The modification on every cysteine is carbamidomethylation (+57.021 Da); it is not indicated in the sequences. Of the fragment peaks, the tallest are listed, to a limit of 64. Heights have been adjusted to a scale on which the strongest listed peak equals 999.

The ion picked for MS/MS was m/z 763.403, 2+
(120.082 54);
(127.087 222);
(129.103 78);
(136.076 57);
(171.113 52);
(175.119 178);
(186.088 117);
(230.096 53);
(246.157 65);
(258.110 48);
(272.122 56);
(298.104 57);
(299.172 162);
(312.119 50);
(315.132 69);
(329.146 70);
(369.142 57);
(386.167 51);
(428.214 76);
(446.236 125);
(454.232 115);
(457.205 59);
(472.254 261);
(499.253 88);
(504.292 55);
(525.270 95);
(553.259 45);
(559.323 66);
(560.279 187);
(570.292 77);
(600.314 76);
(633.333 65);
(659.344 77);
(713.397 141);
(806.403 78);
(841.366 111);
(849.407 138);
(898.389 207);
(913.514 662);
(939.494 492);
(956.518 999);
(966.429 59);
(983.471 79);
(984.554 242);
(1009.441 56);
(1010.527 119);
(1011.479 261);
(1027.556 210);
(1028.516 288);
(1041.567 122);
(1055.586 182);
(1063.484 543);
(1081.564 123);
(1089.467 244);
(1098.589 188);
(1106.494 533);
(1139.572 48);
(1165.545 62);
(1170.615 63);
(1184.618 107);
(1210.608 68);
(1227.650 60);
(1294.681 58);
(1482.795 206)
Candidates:
1. INQETNLLQPEAR (confidence 0.90)
Modified residues: none
Chemical formula: C64H108N20O23
Calculated mass: 1524.7896 Da
Bonds covered: 7 of 12
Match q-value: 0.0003
Protein match: Hydroxyacylglutathione hydrolase (gloB, A0A7H8U8L8)
Residues: 228-240
Order taken from the database: I1-Q3, T5-L7, P10-E11
Explained peaks: 175.119 = y1, 246.157 = y2, 472.254 = y4, 600.314 = y5, 713.397 = y6, 1041.567 = y9, 1170.615 = y10

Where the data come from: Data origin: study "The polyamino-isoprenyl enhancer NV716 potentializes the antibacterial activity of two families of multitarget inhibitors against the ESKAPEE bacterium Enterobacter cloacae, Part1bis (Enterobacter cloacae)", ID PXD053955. The sample was prepared from Enterobacter cloacae. Conditions of this sample: strain: ATCC 23355; material: cell lysate; extract: streptavidin enrichment of click-labelled proteins. Digestion enzyme: trypsin. The peptides were measured on Q Exactive Plus. The software merged each recognised isotope cluster into one peak at charge 1.